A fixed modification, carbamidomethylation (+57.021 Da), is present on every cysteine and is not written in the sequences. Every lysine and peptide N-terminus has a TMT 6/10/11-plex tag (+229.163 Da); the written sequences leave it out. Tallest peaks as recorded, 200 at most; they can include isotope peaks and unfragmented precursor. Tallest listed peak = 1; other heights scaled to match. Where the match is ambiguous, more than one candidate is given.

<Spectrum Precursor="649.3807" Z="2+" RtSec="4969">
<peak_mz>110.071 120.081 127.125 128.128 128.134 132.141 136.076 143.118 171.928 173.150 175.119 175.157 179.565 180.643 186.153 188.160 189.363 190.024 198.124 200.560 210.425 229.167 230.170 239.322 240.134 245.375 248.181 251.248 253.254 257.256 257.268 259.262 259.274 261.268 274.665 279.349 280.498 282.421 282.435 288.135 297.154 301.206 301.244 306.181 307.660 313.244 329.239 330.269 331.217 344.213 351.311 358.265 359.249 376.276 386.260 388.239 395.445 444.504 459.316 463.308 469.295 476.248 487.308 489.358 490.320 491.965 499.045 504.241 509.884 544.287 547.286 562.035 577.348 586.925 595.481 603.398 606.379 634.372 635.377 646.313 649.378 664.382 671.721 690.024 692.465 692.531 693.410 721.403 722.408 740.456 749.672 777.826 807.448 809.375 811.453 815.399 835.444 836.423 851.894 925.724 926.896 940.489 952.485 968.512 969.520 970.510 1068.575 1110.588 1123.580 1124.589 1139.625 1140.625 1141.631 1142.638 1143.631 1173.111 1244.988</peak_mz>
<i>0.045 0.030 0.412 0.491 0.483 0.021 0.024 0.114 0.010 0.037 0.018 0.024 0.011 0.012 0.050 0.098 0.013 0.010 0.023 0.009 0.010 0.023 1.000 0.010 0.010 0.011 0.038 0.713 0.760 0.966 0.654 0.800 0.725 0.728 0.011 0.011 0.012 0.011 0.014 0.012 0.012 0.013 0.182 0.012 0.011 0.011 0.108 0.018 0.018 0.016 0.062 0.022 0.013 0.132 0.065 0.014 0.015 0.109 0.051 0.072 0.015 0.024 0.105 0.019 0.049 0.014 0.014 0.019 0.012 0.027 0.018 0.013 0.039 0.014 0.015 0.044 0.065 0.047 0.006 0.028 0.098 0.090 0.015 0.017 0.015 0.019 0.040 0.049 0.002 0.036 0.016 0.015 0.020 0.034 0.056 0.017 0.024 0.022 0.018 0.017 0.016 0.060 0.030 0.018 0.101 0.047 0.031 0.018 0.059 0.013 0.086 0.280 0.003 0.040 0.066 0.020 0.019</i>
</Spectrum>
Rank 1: VGTFSNSK
Confidence: 90%
Mods: only the fixed ones | Formula: C52[13C]8H98N12[15N]2O17 | Calculated mass: 1296.7443 Da | Precursor mass error: +1.9 ppm | Intensity explained: 33% | Bonds covered: 7 of 7 | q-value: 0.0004 | Protein match: G-protein coupled receptors family 3 profile domain-containing protein (MGAL_10B033372, A0A8B6HDD9) | Protein positions: 13-20 | Species: Mytilus galloprovincialis | Order not shown by the fragments: none
Fragment matches:
120.081 immonium F
127.125 reporter ion
128.128 reporter ion
128.134 reporter ion
230.170 intact tag
301.244 a1
329.239 b1
358.265 a2
359.249 y1-NH3
376.276 y1
386.260 b2
459.316 a3
463.308 y2
469.295 b3-H2O
487.308 b3
577.348 y3
606.379 a4
634.372 b4
635.377 b4 M+1
649.378 parent++
664.382 y4
693.410 a5
721.403 b5
722.408 b5 M+1
811.453 y5
835.444 b6
952.485 y7-NH3
969.520 y7

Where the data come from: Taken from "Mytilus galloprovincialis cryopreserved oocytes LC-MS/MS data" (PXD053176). The sample derives from Mytilus galloprovincialis. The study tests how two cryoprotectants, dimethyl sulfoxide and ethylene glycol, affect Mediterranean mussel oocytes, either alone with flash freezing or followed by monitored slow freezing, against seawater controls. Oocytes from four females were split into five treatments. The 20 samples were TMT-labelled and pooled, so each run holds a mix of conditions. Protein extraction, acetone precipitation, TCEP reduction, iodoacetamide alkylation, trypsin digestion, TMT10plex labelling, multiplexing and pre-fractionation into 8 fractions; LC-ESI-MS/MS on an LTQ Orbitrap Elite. Sample details: material: oocytes; multiplexed conditions: seawater control, DMSO 1.5 M, ethylene glycol 1.5 M, each cryoprotectant with flash freezing or monitored slow freezing; fraction: 6. The enzyme used for digestion was trypsin. Instrument = LTQ Orbitrap Elite.